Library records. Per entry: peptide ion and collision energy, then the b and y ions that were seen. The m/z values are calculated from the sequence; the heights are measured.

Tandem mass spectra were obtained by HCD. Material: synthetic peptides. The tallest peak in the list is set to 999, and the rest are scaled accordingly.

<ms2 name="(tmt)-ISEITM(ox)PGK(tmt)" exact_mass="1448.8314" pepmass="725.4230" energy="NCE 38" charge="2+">
<mz_values>343.25 376.28 430.29 433.30 530.35 559.33 672.41 677.39 773.46 778.43 891.52 920.50 1020.56 1107.59</mz_values>
<intensity_values>519 210 180 70 999 609 370 40 300 60 10 50 10 30</intensity_values>
<ion>"b1" "y1" "b2" "y2" "y3" "b3" "b4" "y4" "b5" "y5" "y6" "b6" "y7" "y8"</ion>
</ms2>

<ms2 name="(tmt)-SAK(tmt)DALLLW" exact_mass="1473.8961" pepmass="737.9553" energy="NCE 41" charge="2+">
<mz_values>205.10 317.20 318.18 388.24 430.77 431.27 466.28 522.83 544.34 579.37 635.91 745.50 860.52 931.56 1044.65 1157.73 1158.71</mz_values>
<intensity_values>90 40 30 40 999 240 789 839 20 320 40 20 180 110 90 20 10</intensity_values>
<ion>"y1" "b1" "y2" "b2" "b4²⁺" "y3" "b5²⁺" "b6²⁺" "y7²⁺" "b7²⁺" "b8²⁺" "b3" "b4" "b5" "b6" "b7" "y8"</ion>
</ms2>

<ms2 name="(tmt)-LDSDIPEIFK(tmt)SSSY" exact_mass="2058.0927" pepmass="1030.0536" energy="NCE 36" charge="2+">
<mz_values>343.25 458.28 545.31 660.34 773.42 800.44 808.97 852.48 870.48 896.00 939.52 947.50 999.52 1060.59 1112.60 1189.63 1259.67 1286.68 1399.77 1514.79 1601.83 1716.85</mz_values>
<intensity_values>140 320 40 999 350 130 130 70 20 50 50 160 120 80 70 20 50 430 140 20 50 30</intensity_values>
<ion>"b1" "b2" "b3" "b4" "b5" "y5" "b10²⁺" "b11²⁺" "b6" "b12²⁺" "b13²⁺" "y6" "b7" "y7" "b8" "y8" "b9" "y9" "y10" "y11" "y12" "y13"</ion>
</ms2>

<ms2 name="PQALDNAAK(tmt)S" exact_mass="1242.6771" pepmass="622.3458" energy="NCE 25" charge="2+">
<mz_values>226.12 297.16 410.24 463.31 525.27 534.34 569.82 573.82 605.38 639.31 710.35 719.42 834.45 947.54 1018.57</mz_values>
<intensity_values>899 589 340 420 410 789 749 140 280 100 190 579 789 480 999</intensity_values>
<ion>"b2" "b3" "b4" "y2" "b5" "y3" "b9²⁺" "y9²⁺" "y4" "b6" "b7" "y5" "y6" "y7" "y8"</ion>
</ms2>

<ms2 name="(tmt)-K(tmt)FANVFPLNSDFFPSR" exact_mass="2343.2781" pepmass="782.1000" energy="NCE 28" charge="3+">
<mz_values>175.12 294.22 359.20 367.75 403.27 460.29 506.27 509.83 583.36 587.43 590.29 631.89 653.34 663.83 688.43 745.45 768.37 788.97 846.48 855.40 919.58 920.01 969.44 993.55 1018.64 1082.53 1165.71 1179.58 1326.65</mz_values>
<intensity_values>20 20 60 20 60 170 20 490 999 10 180 30 160 90 80 40 20 20 180 40 20 20 60 30 30 20 60 200 30</intensity_values>
<ion>"y1" "b1²⁺" "y3" "b2²⁺" "b3²⁺" "b4²⁺" "y4" "b5²⁺" "b6²⁺" "b1" "y10²⁺" "b7²⁺" "y5" "y11²⁺" "b8²⁺" "b9²⁺" "y6" "b10²⁺" "b11²⁺" "y7" "b4" "b12²⁺" "y8" "b13²⁺" "b5" "y9" "b6" "y10" "y11"</ion>
</ms2>

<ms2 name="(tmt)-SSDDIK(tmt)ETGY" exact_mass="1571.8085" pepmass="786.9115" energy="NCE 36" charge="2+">
<mz_values>182.08 239.10 317.20 404.23 519.26 552.82 617.34 634.29 667.86 696.37 747.37 826.45 939.53 1054.56 1169.59 1256.62</mz_values>
<intensity_values>20 10 130 60 360 160 200 999 80 70 210 190 240 150 30 60</intensity_values>
<ion>"y1" "y2" "b1" "b2" "b3" "b6²⁺" "b7²⁺" "b4" "b8²⁺" "b9²⁺" "b5" "y5" "y6" "y7" "y8" "y9"</ion>
</ms2>

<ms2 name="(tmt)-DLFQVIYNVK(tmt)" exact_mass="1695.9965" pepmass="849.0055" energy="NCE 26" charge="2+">
<mz_values>345.20 376.28 458.28 475.34 589.39 605.35 733.41 752.45 832.48 865.53 945.56 964.60 1092.66 1108.62 1222.67 1239.73 1321.74 1352.81</mz_values>
<intensity_values>400 733 533 266 466 533 666 866 999 866 733 466 400 333 200 333 333 200</intensity_values>
<ion>"b1" "y1" "b2" "y2" "y3" "b3" "b4" "y4" "b5" "y5" "b6" "y6" "y7" "b7" "b8" "y8" "b9" "y9"</ion>
</ms2>

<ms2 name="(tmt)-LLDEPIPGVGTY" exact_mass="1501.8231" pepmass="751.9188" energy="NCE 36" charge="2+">
<mz_values>182.08 283.13 340.15 343.25 439.22 456.34 496.24 571.37 593.29 700.41 797.46 910.54 1064.62 1163.69</mz_values>
<intensity_values>180 90 30 270 20 190 20 999 509 859 689 649 100 20</intensity_values>
<ion>"y1" "y2" "y3" "b1" "y4" "b2" "y5" "b3" "y6" "b4" "b5" "b6" "b8" "b9"</ion>
</ms2>

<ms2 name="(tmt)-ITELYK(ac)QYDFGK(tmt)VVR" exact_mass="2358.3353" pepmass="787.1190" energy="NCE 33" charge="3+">
<mz_values>175.12 274.19 343.25 365.76 373.26 394.27 444.30 467.81 510.30 525.32 573.34 606.85 670.88 686.43 755.93 837.46 849.49 894.01 934.60 958.53 994.05 1009.05 1019.60 1043.58 1049.63 1093.12 1147.66 1212.69 1340.75 1425.75</mz_values>
<intensity_values>200 20 190 10 20 20 50 999 50 50 120 40 50 140 80 60 120 90 60 50 30 200 80 50 40 120 40 40 30 120</intensity_values>
<ion>"y1" "y2" "b1" "y4²⁺" "y3" "y5²⁺" "b2" "y6²⁺" "b6²⁺" "y7²⁺" "b3" "y8²⁺" "y9²⁺" "b4" "y10²⁺" "y11²⁺" "b5" "y12²⁺" "y6" "y13²⁺" "b12²⁺" "y14²⁺" "b6" "b13²⁺" "y7" "b14²⁺" "b7" "y8" "y9" "b9"</ion>
</ms2>

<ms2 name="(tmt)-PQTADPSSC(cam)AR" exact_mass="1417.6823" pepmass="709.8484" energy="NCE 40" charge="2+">
<mz_values>175.12 246.16 406.19 455.28 493.22 556.33 627.37 677.30 742.39 792.33 863.37 926.48 964.42 1013.51</mz_values>
<intensity_values>120 20 10 70 10 40 50 999 539 10 10 20 10 10</intensity_values>
<ion>"y1" "y2" "y3" "b2" "y4" "b3" "b4" "y6" "b5" "y7" "y8" "b7" "y9" "b8"</ion>
</ms2>

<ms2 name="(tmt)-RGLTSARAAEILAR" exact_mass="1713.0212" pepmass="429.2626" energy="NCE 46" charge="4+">
<mz_values>175.12 193.64 222.15 246.16 324.20 324.54 329.22 348.22 359.24 371.89 372.73 386.27 408.25 414.91 472.32 485.79 486.30 521.82 529.31 557.34 579.83 601.37 621.86 657.42 664.89 672.40 678.40 743.44 744.46 815.49</mz_values>
<intensity_values>999 130 60 320 50 90 20 20 390 40 220 30 120 290 290 50 60 30 130 70 70 160 220 30 80 130 30 160 110 40</intensity_values>
<ion>"y1" "b1²⁺" "b2²⁺" "y2" "y9³⁺" "b7³⁺" "b4²⁺" "b8³⁺" "y3" "b9³⁺" "b5²⁺" "b1" "b6²⁺" "b10³⁺" "y4" "y9²⁺" "b7²⁺" "b8²⁺" "y10²⁺" "b9²⁺" "y11²⁺" "y5" "b10²⁺" "b4" "y13²⁺" "y6" "b11²⁺" "y7" "b5" "b6"</ion>
</ms2>

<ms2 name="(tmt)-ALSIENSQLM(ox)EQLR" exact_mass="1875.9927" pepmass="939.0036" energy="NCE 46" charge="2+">
<mz_values>175.12 288.20 301.21 414.29 416.26 501.32 545.30 614.41 743.45 857.49 944.53 1072.58</mz_values>
<intensity_values>539 90 999 529 200 799 120 290 390 180 100 60</intensity_values>
<ion>"y1" "y2" "b1" "b2" "y3" "b3" "y4" "b4" "b5" "b6" "b7" "b8"</ion>
</ms2>

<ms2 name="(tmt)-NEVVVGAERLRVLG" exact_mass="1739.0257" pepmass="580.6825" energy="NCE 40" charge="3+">
<mz_values>189.12 344.21 357.24 421.76 444.29 457.28 473.26 485.79 535.33 557.38 572.32 584.86 592.34 634.40 648.88 671.39 698.92 713.48 770.46 827.48 898.52 913.56 970.58 1069.65 1168.72</mz_values>
<intensity_values>80 120 140 20 40 20 789 50 50 140 999 90 50 150 20 619 90 40 70 70 40 20 50 40 50</intensity_values>
<ion>"y2" "b1" "y6²⁺" "y7²⁺" "y4" "y8²⁺" "b2" "y9²⁺" "y10²⁺" "y5" "b3" "y11²⁺" "b9²⁺" "y12²⁺" "b10²⁺" "b4" "y13²⁺" "y6" "b5" "b6" "b7" "y8" "y9" "y10" "y11"</ion>
</ms2>

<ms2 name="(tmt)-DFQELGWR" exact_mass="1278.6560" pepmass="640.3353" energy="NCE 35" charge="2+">
<mz_values>175.12 345.20 361.20 418.22 492.27 531.30 620.32 660.35 749.37 788.40 862.45 919.47 935.47 1105.55</mz_values>
<intensity_values>999 719 70 150 210 699 400 100 879 90 280 509 470 90</intensity_values>
<ion>"y1" "b1" "y2" "y3" "b2" "y4" "b3" "y5" "b4" "y6" "b5" "b6" "y7" "b7"</ion>
</ms2>